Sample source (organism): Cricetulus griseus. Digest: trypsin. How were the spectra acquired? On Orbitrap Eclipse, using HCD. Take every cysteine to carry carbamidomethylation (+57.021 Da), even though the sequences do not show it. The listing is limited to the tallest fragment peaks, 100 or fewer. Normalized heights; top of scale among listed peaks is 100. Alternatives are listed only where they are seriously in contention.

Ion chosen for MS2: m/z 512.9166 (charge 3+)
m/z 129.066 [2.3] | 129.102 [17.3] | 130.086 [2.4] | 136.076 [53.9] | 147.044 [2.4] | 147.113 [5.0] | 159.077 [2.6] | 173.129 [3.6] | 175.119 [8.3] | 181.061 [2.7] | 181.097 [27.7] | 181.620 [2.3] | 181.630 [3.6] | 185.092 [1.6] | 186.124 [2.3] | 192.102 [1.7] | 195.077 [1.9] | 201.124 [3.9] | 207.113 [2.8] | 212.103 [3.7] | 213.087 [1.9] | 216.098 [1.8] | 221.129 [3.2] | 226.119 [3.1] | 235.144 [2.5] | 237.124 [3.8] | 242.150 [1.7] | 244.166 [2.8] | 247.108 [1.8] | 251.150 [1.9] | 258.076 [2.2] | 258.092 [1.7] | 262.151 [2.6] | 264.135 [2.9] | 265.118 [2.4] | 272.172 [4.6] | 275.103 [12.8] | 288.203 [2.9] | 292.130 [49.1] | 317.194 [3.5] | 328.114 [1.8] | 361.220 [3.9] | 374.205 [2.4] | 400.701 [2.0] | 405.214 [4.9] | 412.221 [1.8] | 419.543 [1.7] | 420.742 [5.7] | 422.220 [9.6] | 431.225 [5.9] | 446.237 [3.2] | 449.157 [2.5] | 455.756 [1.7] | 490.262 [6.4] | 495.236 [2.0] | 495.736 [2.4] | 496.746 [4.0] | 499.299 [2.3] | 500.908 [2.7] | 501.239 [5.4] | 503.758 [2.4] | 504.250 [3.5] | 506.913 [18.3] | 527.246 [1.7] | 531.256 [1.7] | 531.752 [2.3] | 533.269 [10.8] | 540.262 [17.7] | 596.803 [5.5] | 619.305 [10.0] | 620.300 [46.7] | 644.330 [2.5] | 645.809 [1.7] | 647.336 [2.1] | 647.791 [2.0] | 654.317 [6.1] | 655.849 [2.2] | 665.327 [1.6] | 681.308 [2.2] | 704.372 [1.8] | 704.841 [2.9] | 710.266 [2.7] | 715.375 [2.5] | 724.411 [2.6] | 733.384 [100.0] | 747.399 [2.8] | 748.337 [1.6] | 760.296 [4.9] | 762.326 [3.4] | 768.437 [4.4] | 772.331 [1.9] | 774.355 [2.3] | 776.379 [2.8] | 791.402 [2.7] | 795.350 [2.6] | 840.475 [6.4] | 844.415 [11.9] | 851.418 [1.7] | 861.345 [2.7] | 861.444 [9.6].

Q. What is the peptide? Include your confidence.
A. QTDLSMNKEEVSR
How sure: very high, 99%

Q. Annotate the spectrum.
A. 175.119: y1; 212.103: b2-H2O; 213.087: b2-NH3; 237.124: y4-NH3++; 262.151: y2; 328.114: b3-NH3; 361.220: y3; 374.205: y6++; 422.220: y7-H2O++; 431.225: y7++; 490.262: y4; 496.746: y8++; 506.913: parent-H2O+++; 527.246: b5-H2O; 531.256: y9-H2O++; 531.752: y9-NH3++; 540.262: y9++; 596.803: y10++; 619.305: y5; 645.809: y11-NH3++; 654.317: y11++; 704.841: y12++; 747.399: y6; 772.331: b7-H2O; 844.415: y7-NH3; 861.444: y7

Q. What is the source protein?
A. Protein TASOR 2 isoform X1 (Tasor2, A0A8C2MZH4), residues 1255 to 1267 (other genes whose proteins hold it: 1).